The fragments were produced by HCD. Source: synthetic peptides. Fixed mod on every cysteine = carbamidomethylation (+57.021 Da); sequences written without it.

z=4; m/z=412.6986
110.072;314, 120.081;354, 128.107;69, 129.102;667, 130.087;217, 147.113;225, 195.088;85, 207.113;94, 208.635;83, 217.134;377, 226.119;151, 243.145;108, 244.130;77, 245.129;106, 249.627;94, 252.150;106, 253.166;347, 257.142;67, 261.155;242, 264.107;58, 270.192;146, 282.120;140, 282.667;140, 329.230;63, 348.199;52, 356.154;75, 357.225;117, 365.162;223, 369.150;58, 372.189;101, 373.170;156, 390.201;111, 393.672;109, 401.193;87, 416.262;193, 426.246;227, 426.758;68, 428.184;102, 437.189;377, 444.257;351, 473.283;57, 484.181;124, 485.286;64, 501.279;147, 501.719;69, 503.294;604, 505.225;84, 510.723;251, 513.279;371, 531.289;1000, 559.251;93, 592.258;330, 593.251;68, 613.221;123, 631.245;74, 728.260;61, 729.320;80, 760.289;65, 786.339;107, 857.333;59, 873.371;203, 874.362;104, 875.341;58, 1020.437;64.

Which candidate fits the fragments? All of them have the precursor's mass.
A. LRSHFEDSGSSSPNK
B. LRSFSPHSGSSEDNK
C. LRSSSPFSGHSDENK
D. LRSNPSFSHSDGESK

C: LRSSSPFSGHSDENK.

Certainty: confident
Interpreted peaks: {"110.072": "Imm-H", "120.081": "Imm-F", "129.102": "y1-H2O", "130.087": "y1-NH3", "147.113": "y1", "195.088": "internal-GH", "217.134": "internal-PF-CO", "243.145": "y2-H2O", "244.130": "y2-NH3", "245.129": "internal-PF", "253.166": "b2-NH3", "257.142": "b5-H2O²⁺", "261.155": "y2", "270.192": "b2", "282.120": "internal-SGH", "329.230": "a3", "356.154": "y6-H2O²⁺", "357.225": "b3", "365.162": "y6²⁺", "369.150": "internal-SGHS", "372.189": "y3-H2O", "373.170": "y10³⁺", "390.201": "y3", "393.672": "y7²⁺", "416.262": "a4", "426.246": "b4-H2O", "428.184": "y8-H2O²⁺", "437.189": "y8²⁺", "444.257": "b4", "501.719": "y9-H2O²⁺", "503.294": "a5", "505.225": "y4", "510.723": "y9²⁺", "513.279": "b5-H2O", "531.289": "b5", "559.251": "y10²⁺", "592.258": "y5", "729.320": "y6", "786.339": "y7", "873.371": "y8", "1020.437": "y9"}